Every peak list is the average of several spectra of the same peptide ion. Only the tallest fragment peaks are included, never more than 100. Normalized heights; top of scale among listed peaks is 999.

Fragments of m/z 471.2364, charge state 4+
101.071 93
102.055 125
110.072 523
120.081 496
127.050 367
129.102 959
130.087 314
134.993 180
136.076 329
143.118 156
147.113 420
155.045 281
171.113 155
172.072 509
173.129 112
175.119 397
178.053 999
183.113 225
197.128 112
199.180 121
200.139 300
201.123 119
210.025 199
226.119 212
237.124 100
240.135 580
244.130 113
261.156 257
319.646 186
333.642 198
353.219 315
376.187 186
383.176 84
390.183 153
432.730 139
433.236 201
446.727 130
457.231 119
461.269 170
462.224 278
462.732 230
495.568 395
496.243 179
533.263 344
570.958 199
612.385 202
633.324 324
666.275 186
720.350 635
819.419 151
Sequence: GNLLDRPC(cam)HVSGDSLNK [99%]
Molecular formula: C77H128N26O27S | Intensity explained: 43%
Assigned peaks: 110.07: immonium H, 129.10: y1-H2O, 130.09: y1-NH3, 147.11: y1, 155.05: b2-NH3, 172.07: b2, 244.13: y2-NH3, 261.16: y2, 457.23: y12+++, 461.27: y4, 495.57: y13+++, 496.24: b5-NH3, 533.26: y14+++, 570.96: y15+++, 633.32: y6, 720.35: y7, 819.42: y8

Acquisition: Material from Escherichia coli was analysed. The experiment used HCD for fragmentation.